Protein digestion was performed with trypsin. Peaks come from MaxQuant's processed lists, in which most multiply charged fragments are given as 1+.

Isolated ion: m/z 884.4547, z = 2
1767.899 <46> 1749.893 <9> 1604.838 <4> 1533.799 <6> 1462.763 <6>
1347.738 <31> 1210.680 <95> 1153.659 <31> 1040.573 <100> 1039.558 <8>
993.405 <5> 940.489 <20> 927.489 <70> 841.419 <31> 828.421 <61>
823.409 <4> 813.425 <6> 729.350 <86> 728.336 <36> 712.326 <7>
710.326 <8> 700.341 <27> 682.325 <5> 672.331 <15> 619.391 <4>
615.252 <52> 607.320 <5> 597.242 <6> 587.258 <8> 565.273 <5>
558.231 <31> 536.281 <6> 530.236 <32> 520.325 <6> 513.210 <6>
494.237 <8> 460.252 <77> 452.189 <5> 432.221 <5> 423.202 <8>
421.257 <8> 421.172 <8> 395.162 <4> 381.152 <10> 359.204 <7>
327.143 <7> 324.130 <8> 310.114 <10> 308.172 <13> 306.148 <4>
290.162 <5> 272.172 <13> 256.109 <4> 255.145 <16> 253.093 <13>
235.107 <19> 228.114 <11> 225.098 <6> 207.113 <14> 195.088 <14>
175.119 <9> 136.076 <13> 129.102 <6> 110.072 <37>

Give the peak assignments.
110.072 -> Imm-H, 136.076 -> Imm-Y, 175.119 -> y1, 195.088 -> int HG, 207.113 -> a2, 225.098 -> int DH-28, 235.107 -> b2, 253.093 -> int DH, 255.145 -> y2-17, 272.172 -> y2, 306.148 -> b3, 308.172 -> int HGI, 310.114 -> int DHG, 324.130 -> int ADH, 359.204 -> y3, 381.152 -> int ADHG, 421.172 -> b4, 421.257 -> int HGII, 460.252 -> y4, 530.236 -> a5, 558.231 -> b5, 587.258 -> a6, 597.242 -> b6-18, 615.252 -> b6, 672.331 -> y6, 700.341 -> a7, 710.326 -> b7-18, 712.326 -> y7-17, 728.336 -> b7, 729.350 -> y7, 813.425 -> a8, 823.409 -> b8-18, 828.421 -> y8, 841.419 -> b8, 927.489 -> y9, 940.489 -> b9, 1039.558 -> b10, 1040.573 -> y10, 1153.659 -> y11, 1210.680 -> y12, 1347.738 -> y13, 1462.763 -> y14, 1533.799 -> y15, 1604.838 -> y16, 1767.899 -> precursor

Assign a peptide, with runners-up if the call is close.
YAADHGIIVVGPDTSPR - 99%

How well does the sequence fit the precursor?
The error is -0.2 ppm relative to the theoretical m/z of 884.4549.

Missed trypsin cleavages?
None present.

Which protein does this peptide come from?
S-formylglutathione hydrolase (SFRICE_026183, A0A2H1WY20, Spodoptera frugiperda), residues 107 to 123; the same sequence is also encoded elsewhere (other genes: 1).